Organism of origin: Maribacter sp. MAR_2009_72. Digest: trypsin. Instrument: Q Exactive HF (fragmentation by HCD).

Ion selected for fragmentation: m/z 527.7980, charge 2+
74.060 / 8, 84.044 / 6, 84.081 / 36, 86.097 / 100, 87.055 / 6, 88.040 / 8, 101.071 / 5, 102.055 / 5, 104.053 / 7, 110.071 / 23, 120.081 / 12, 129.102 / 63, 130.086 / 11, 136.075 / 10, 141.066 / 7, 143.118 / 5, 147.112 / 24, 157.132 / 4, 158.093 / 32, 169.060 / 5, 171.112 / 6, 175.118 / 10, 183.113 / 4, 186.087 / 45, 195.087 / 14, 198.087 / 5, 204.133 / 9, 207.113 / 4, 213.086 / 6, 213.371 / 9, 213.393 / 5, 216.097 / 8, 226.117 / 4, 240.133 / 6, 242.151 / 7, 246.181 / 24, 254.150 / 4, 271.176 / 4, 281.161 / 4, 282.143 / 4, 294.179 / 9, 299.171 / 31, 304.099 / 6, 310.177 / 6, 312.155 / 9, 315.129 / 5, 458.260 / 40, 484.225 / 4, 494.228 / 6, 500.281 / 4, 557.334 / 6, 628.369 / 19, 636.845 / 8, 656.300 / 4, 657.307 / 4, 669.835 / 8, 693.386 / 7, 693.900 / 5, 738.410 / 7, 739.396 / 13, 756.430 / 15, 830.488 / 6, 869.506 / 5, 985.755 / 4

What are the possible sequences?
NAIQAVPDVK
Match probability: 99%

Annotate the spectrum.
147.112 is y1, 246.181 is y2, 458.260 is y4, 557.334 is y5, 628.369 is y6, 756.430 is y7, 869.506 is y8, 186.087 is b2, 299.171 is b3, 129.102 is y1-H2O, 130.086 is y1-NH3, 738.410 is y7-H2O, 739.396 is y7-NH3, 169.060 is b2-NH3, 281.161 is b3-H2O, 282.143 is b3-NH3, 87.055 is a1, 158.093 is a2, 271.176 is a3, 143.118 is int. AV-CO, 171.112 is int. AV, 213.086 is int. PD, 242.151 is int. IQ, 312.155 is int. VPD, 84.044 is imm(Q-NH3), 84.081 is imm(K-NH3), 86.097 is imm(L/I), 88.040 is imm(D), 101.071 is imm(Q)

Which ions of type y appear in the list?
y1, y2, y4, y5, y6, y7 and y8.

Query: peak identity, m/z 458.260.
Assignment for m/z 458.260: y4, i.e. the last 4 residues (PDVK), charge 1+.

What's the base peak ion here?
m/z: 86.097 | Ion: imm(L/I) | Description: the immonium ion of leucine or isoleucine

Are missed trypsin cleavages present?
No missed cleavages.